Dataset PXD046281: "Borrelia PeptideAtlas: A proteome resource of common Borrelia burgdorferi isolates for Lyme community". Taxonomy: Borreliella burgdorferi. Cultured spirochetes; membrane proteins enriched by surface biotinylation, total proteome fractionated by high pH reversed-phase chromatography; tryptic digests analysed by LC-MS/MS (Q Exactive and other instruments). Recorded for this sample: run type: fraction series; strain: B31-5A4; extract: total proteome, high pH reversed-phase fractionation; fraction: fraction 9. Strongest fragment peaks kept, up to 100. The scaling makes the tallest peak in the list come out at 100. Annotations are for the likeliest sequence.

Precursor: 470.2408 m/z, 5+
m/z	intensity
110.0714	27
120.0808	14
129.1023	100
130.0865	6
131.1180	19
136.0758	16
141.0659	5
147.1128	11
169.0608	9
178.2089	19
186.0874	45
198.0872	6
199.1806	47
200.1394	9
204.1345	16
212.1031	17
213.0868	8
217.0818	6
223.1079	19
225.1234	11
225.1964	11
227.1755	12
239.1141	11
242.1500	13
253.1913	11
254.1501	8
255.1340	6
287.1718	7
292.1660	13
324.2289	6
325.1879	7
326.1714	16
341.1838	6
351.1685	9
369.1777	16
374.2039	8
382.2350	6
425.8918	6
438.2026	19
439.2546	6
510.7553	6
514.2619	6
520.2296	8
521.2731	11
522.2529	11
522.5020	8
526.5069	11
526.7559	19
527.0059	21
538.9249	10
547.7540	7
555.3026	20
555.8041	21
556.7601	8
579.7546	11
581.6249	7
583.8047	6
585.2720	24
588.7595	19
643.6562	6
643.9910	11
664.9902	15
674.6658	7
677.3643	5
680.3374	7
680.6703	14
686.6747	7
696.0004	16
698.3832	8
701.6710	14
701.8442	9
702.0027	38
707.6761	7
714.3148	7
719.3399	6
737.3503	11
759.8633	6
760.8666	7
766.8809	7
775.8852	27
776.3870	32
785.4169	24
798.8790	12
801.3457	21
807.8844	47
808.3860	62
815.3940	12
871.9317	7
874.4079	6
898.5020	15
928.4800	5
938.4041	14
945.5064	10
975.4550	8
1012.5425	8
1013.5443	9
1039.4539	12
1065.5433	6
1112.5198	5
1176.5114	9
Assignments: y1 at 147.1128 | y2 at 204.1345 | y3 at 351.1685 | y4 at 438.2026 | y5 at 585.2720 | y6 at 714.3148 | y7 at 801.3457 | y8 at 938.4041 | y9 at 1039.4539 | y9 2+ at 520.2296 | y10 at 1176.5114 | y10 2+ at 588.7595 | y12 2+ at 701.8442 | y14 2+ at 807.8844 | y14 3+ at 538.9249 | y15 2+ at 871.9317 | y15 3+ at 581.6249 | y17 3+ at 664.9902 | y18 3+ at 707.6761 | b2 at 227.1755 | b8 at 945.5064 | y1-H2O at 129.1023 | y1-NH3 at 130.0865 | y3-CH4SO at 287.1718 | y4-CH4SO at 374.2039 | y5-CH4SO at 521.2731 | y7-CH4SO at 737.3503 | y8-CH4SO at 874.4079 | y9-CH4SO at 975.4550 | y10-CH4SO at 1112.5198 | y10-CH4SO 2+ at 556.7601 | y10-H2O 2+ at 579.7546 | y14-CH4SO 2+ at 775.8852 | y14-H2O 2+ at 798.8790 | b8-NH3 at 928.4800 | a2 at 199.1806 | int PDI at 326.1714 | int KPD at 341.1838 | int PDII at 439.2546 | int PDIIHT at 677.3643 | H immonium at 110.0714 | F immonium at 120.0808 | Y immonium at 136.0758 | y14-CH4SO 2+ isotope at 776.3870 | y14 2+ isotope at 808.3860
Leading candidate: IIQSYKPDIIHTHSEFSM[Oxidation]GK (almost certain, 99%)
Molecular formula: C105H163N27O32S
Cleavages seen: 15 of 19
Observed mass: 2346.168 Da
Order taken from the database: S4-Y5, P7-D8